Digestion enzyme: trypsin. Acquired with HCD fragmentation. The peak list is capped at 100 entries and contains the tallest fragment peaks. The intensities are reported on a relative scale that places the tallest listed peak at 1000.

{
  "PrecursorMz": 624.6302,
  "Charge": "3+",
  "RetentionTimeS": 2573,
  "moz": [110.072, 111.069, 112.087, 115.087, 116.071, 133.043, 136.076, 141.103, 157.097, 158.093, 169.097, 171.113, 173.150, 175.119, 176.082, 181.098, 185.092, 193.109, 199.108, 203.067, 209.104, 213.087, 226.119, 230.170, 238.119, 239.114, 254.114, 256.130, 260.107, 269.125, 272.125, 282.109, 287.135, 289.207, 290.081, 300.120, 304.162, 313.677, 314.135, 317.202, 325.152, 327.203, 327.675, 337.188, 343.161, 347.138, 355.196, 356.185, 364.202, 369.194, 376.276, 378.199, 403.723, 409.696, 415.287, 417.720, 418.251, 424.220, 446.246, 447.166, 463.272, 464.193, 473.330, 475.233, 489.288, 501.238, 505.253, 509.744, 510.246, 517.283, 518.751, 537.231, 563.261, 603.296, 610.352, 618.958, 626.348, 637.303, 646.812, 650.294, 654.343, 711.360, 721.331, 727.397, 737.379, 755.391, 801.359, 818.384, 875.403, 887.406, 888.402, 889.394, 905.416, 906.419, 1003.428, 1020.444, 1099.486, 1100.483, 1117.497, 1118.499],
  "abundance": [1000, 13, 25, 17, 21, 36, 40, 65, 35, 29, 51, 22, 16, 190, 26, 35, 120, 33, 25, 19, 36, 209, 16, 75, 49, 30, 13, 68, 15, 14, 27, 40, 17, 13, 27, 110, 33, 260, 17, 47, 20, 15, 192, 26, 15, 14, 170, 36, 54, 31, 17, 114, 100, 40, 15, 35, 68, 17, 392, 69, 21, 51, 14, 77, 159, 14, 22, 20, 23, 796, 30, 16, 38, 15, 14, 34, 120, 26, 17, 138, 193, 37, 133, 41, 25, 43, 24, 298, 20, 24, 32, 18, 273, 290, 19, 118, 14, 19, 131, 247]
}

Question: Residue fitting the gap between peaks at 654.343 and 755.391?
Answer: Between the peaks lies a gap of 101.048, matching threonine (T), for which the residue mass is 101.048.

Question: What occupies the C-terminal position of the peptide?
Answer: It is arginine (R).

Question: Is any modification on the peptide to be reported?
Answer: Yes. Modification entry: a TMT 6/10/11-plex tag on the N-terminus and carbamidomethylation on C13.

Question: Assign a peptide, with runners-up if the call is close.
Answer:
1) (tmt)-SEAHTPDSPASVC(cam)ER (prob. 99%)

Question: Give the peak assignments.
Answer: 110.072 -> H immonium, 112.087 -> R-NH3 immonium, 133.043 -> C(cam) immonium, 141.103 -> int. PA-CO, 157.097 -> int. SP-CO, 158.093 -> y1-NH3, 169.097 -> int. PA, 171.113 -> int. TP-CO, 175.119 -> y1, 181.098 -> int. TP-H2O, 185.092 -> int. SP, 199.108 -> int. TP, 203.067 -> int. DS, 209.104 -> int. AH, 213.087 -> int. PD, 230.170 -> cleaved tag, 238.119 -> int. SPA-H2O, 239.114 -> int. HT, 256.130 -> int. SPA, 260.107 -> int. VC(cam), 282.109 -> int. PDS-H2O, 287.135 -> y2-NH3, 289.207 -> a1, 290.081 -> int. C(cam)E, 300.120 -> int. PDS, 304.162 -> y2, 314.135 -> int. TPD, 317.202 -> b1, 327.675 -> b4^2+, 343.161 -> int. SPAS, 347.138 -> int. SVC(cam), 355.196 -> int. PASV, 369.194 -> b5-H2O^2+, 378.199 -> b5^2+, 409.696 -> y7^2+, 417.720 -> b6-H2O^2+, 418.251 -> a2, 446.246 -> b2, 447.166 -> y3-NH3, 464.193 -> y3, 475.233 -> b7-H2O^2+, 489.288 -> a3, 517.283 -> b3, 518.751 -> b8-H2O^2+, 563.261 -> y4, 618.958 -> prec-NH3^3+, 626.348 -> a4, 650.294 -> y5, 654.343 -> b4, 721.331 -> y6, 727.397 -> a5, 737.379 -> b5-H2O, 755.391 -> b5, 801.359 -> y7-NH3, 818.384 -> y7, 887.406 -> y8-H2O, 905.416 -> y8, 906.419 -> y8 M+1, 1020.444 -> y9, 1099.486 -> y10-H2O, 1100.483 -> y10-H2O M+1, 1117.497 -> y10

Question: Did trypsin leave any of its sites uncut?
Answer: No, none.

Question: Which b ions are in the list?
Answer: b1, b2, b3, b4 and b5.

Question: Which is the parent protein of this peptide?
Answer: Ubiquitin carboxyl-terminal hydrolase 30 homolog (Usp30, Q9W462), residues 222 to 236.

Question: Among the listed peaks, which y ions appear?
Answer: y1, y2, y3, y4, y5, y6, y7, y8, y9 and y10.